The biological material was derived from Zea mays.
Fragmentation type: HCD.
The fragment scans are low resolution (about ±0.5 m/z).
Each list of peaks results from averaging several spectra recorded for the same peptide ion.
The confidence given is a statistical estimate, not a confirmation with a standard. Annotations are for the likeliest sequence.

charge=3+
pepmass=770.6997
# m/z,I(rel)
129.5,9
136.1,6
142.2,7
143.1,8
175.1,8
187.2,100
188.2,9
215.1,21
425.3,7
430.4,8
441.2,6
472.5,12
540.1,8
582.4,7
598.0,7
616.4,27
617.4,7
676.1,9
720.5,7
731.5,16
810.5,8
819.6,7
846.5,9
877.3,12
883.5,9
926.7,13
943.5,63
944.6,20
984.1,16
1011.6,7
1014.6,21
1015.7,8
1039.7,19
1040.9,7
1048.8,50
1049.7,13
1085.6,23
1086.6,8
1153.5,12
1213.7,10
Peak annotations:
175.1  y1
187.2  a2
215.1  b2
430.4  y4
441.2  b4-H2O
472.5  y9++
616.4  y6
617.4  y6 13C
676.1  y13++
731.5  y7
810.5  y16-H2O++
819.6  y16++
846.5  y8
877.3  y17++
926.7  y18++
943.5  y9
944.6  y9 13C
984.1  y19++
1014.6  y10
1015.7  y10 13C
1039.7  y20-H2O++
1048.8  y20++
1085.6  y11
1086.6  y11 13C
1213.7  y12
Peptide: TIEDVDLSSHQAAPDDGELAAR
P(correct): 99%
Intensity explained: 80%; Order not fixed by the main ion series: T1-I2, L7-S9, G17-E18, L19-A21